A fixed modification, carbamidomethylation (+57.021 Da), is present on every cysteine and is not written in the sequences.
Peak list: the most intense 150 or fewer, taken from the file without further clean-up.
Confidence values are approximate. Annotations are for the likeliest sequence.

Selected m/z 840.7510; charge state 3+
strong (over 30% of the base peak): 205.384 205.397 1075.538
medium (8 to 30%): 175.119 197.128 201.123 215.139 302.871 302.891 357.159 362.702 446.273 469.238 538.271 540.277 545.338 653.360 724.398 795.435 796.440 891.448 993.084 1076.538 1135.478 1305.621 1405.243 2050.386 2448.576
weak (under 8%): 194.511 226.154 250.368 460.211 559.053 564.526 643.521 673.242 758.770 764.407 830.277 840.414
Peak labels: 175.119 (y1 +R), 446.273 (y4 +ASI), 545.338 (y5 +V), 891.448 (y9), 1075.538 (y11 +PS), 538.271 (y11++), 1305.621 (y13 +TE), 197.128 (b2 +[Delta:H(2)C(2)]-VA), 469.238 (b5 +SGQ), 540.277 (b6 +A), 653.360 (b7 +L), 724.398 (b8 +A), 795.435 (b9 +A), 201.123 (internal SI), 215.139 (internal LT), 796.440 (b9 iso1), 1076.538 (y11 iso1)
Match: [Delta:H(2)C(2)]-VASGQALAAFCLTEPSSGSDVASIR
Confidence in the match: 0.85
Modifications: an acetaldehyde adduct on the N-terminus
Matched intensity: 54%
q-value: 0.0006
Protein match: Very long-chain specific acyl-CoA dehydrogenase, mitochondrial (Acadvl, P50544)
Position in protein: 206-230
Taxon: Mus musculus
Precursor neutral mass: 2519.231 Da
Residues the ladder does not order: V1-A2, S3-Q5, F10-L12, T13-E14, P15-S16, S17-D20, A22-I24

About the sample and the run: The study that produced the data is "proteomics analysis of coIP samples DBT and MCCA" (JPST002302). Organism: Mus musculus. Conditions of this sample: treatment: IgG control pull-down. Protein cleavage by trypsin. Mass spectrometer: Q Exactive. Fragmentation method: HCD.